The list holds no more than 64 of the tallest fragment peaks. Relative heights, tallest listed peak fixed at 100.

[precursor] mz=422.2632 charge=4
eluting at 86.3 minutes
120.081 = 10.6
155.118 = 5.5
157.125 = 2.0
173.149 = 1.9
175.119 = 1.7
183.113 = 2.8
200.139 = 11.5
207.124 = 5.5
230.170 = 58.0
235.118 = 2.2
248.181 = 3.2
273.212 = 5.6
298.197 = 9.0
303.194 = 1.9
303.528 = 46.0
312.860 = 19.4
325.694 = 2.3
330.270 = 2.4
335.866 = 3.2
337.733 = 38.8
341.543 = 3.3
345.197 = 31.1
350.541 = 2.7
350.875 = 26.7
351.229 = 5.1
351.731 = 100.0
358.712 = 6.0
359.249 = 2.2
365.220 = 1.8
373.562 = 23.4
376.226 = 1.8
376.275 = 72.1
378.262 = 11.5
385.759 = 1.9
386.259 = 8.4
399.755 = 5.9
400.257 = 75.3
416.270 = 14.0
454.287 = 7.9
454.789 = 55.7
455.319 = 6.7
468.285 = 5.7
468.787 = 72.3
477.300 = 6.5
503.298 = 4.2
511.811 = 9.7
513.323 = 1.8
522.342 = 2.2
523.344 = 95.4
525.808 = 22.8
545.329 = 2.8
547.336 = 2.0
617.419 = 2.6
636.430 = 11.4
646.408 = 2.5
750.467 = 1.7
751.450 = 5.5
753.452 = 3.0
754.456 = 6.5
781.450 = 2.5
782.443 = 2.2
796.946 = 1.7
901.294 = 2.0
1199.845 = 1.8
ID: [TMT6plex]-DK[TMT6plex]PHNIFK[TMT6plex]
Confidence: 99%
Error: +0.2 ppm
Precursor neutral mass: 1685.024 Da
Residues the ladder does not order: none
Fragment annotation:
120.081 = 10.6 = immonium F
155.118 = 5.5 = none
157.125 = 2.0 = none
173.149 = 1.9 = none
175.119 = 1.7 = none
183.113 = 2.8 = none
200.139 = 11.5 = none
207.124 = 5.5 = internal-PH-CO
230.170 = 58.0 = tag ion
235.118 = 2.2 = internal-PH
248.181 = 3.2 = none
273.212 = 5.6 = none
298.197 = 9.0 = none
303.194 = 1.9 = none
303.528 = 46.0 = none
312.860 = 19.4 = b4^3
325.694 = 2.3 = none
330.270 = 2.4 = none
335.866 = 3.2 = none
337.733 = 38.8 = none
341.543 = 3.3 = none
345.197 = 31.1 = b1
350.541 = 2.7 = none
350.875 = 26.7 = b5^3
351.229 = 5.1 = none
351.731 = 100.0 = b2^2
358.712 = 6.0 = none
359.249 = 2.2 = y1-NH3
365.220 = 1.8 = none
373.562 = 23.4 = none
376.226 = 1.8 = none
376.275 = 72.1 = y1
378.262 = 11.5 = none
385.759 = 1.9 = none
386.259 = 8.4 = none
399.755 = 5.9 = none
400.257 = 75.3 = b3^2
416.270 = 14.0 = none
454.287 = 7.9 = none
454.789 = 55.7 = none
455.319 = 6.7 = internal-K[TMT6plex]P
468.285 = 5.7 = none
468.787 = 72.3 = b4^2
477.300 = 6.5 = none
503.298 = 4.2 = none
511.811 = 9.7 = none
513.323 = 1.8 = none
522.342 = 2.2 = none
523.344 = 95.4 = y2
525.808 = 22.8 = b5^2
545.329 = 2.8 = none
547.336 = 2.0 = none
617.419 = 2.6 = none
636.430 = 11.4 = y3
646.408 = 2.5 = none
750.467 = 1.7 = y4
751.450 = 5.5 = none
753.452 = 3.0 = none
754.456 = 6.5 = none
781.450 = 2.5 = none
782.443 = 2.2 = none
796.946 = 1.7 = none
901.294 = 2.0 = none
1199.845 = 1.8 = none

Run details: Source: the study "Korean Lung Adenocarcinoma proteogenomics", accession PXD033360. In terms of species, the sample is from Homo sapiens. Sample conditions: material: lung tissue; clinical group: never-smoker lung adenocarcinoma without EGFR or ALK alteration; extract: tryptic peptides, high-pH reversed-phase fraction, global proteome; fraction: 12. Protease used: trypsin. Instrument: Q Exactive; fragmentation: HCD.